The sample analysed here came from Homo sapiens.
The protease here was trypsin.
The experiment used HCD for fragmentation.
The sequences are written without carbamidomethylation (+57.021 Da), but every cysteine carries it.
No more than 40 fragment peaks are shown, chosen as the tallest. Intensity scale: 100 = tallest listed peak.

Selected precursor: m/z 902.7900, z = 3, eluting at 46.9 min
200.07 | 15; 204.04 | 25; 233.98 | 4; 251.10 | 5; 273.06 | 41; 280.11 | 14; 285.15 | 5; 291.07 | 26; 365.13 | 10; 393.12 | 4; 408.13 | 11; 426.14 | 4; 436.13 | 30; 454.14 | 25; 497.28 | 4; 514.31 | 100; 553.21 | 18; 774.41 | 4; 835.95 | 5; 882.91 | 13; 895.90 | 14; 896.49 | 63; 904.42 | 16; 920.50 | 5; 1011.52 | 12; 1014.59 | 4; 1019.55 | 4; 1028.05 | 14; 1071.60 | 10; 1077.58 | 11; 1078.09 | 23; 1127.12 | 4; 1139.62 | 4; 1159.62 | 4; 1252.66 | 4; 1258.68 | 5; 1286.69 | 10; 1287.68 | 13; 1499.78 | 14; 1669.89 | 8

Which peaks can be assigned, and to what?
y4 (514.31); y8 (896.49); y9 (1011.52); y10 (1139.62); y11 (1286.69); y13 (1499.78); y15 (1669.89); y17++ (920.50); y19++ (1028.05); y20++ (1077.58); y21++ (1127.12); b1 (204.04); b2 (291.07); b3 (454.14); b4 (553.21); y4-NH3 (497.28); y19-NH3++ (1019.55); b2-H2O (273.06); b3-H2O (436.13); a3 (426.14); internal-SY (251.10); internal-NGL (285.15); y20++ iso1 (1078.09); y11 iso1 (1287.68)

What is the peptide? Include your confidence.
(+43.01)-CSYVVTNGLGINVFKDPVADPNKR
Confidence in the match: 99%

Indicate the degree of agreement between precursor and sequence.
With a calculated m/z of 902.7938, the error comes to -4.2 ppm.

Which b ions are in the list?
b1, b2, b3 and b4.

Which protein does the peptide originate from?
Nicotinamide phosphoribosyltransferase (NAMPT, P43490), residues 401 to 424.